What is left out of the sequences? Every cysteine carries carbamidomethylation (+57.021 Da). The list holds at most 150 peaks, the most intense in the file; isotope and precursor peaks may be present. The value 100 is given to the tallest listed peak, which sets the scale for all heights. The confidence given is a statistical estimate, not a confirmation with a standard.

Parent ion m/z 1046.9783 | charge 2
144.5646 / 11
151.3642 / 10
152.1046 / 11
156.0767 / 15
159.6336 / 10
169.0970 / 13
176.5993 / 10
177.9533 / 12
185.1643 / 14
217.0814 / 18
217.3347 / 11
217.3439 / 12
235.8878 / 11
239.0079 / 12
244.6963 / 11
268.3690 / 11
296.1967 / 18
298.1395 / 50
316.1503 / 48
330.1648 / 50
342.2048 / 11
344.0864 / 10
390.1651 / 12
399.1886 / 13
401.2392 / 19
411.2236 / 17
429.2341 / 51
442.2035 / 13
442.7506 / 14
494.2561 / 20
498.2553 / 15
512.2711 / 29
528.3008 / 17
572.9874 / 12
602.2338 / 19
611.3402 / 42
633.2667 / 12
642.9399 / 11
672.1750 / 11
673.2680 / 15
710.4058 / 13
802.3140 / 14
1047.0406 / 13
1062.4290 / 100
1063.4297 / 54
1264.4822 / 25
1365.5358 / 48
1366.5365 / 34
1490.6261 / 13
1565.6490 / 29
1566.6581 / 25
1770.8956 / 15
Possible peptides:
1. VSELVTVTSDPYEACQSAH, probability 99%
Formula: C88H137N23O34S; Matched intensity: 67%; Bonds covered: 11 of 18; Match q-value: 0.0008; Protein's organism: Dicentrarchus labrax; Termini: one end was not made by the enzyme; Stretches of unproven order: V1-E3, T6-V7, S9-D10, P11-Y12, Q16-A18
Annotated peaks:
- 1062.43: y9
- 1063.43: y9 13C
- 429.23: b4
- 330.16: SEL internal
- 298.14: b3-H2O
- 1365.54: y12
- 316.15: b3
- 611.34: b6-H2O
- 1366.54: y12 13C
- 1565.65: y14
- 1566.66: y14 13C
- 1264.48: y11
- 401.24: a4
- 602.23: y5
- 217.08: SE internal
- 411.22: b4-H2O
- 528.30: b5
- 673.27: y6
- 156.08: y1
- 802.31: y7
- 442.20: y4
- 710.41: b7-H2O
- 169.10: b2-H2O
- 390.17: PYE internal

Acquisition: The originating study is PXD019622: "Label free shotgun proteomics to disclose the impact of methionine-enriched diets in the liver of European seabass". Sample: Dicentrarchus labrax. European seabass juveniles were fed plant-based diets with four dietary methionine levels (0.77%, 1%, 1.36% and 1.66% w/w; 1% is the reference diet) for 85 days in triplicate tanks. Liver proteomes of three fish per tank (nine per diet) were compared by label-free shotgun proteomics to assess the hepatic response to methionine supplementation. Experimental condition: material: liver; time: 85 days of feeding. Proteolysis was carried out with trypsin. The peptides were measured on Q Exactive.